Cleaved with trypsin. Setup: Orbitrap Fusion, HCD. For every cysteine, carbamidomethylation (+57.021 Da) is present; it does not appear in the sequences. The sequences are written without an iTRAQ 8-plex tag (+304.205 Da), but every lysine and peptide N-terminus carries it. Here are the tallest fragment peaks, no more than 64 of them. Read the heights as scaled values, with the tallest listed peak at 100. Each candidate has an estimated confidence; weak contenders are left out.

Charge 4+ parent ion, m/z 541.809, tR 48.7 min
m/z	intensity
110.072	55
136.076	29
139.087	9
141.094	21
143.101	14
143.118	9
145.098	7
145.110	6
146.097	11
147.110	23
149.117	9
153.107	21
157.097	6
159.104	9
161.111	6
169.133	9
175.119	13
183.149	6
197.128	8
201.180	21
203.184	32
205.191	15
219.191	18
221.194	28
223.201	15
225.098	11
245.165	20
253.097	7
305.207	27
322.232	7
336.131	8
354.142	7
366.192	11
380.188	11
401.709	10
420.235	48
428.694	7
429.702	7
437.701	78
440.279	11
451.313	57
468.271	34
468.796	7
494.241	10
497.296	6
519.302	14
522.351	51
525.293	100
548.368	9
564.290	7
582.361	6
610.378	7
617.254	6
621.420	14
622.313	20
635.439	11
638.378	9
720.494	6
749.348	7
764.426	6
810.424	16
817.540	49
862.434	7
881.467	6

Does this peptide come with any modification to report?
No modifications to list.

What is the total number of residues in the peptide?
The peptide is 15 residues long.

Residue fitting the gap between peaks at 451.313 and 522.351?
The gap is 71.038, which matches alanine (A), residue mass 71.037.

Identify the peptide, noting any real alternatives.
YGIGDALESHPVVAK, 0.99

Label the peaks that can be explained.
110.07 (imm H), 136.08 (imm Y), 440.28 (a(1)), 451.31 (y(1)), 468.27 (b(1)), 497.30 (a(2)), 522.35 (y(2)), 525.29 (b(2)), 610.38 (a(3)), 621.42 (y(3)), 638.38 (b(3)), 720.49 (y(4)), 810.42 (b(5)), 817.54 (y(5)), 881.47 (b(6))

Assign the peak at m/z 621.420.
The ion y(3) gives the peak at m/z 621.420; it corresponds to the last 3 residues (VAK), charge 1+.

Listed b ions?
b1, b2, b3, b5 and b6.

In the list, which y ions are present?
y1, y2, y3, y4 and y5.

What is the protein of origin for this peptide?
Titin (A0A480SN35), residues 21821 to 21835 (other genes whose proteins hold it: 18).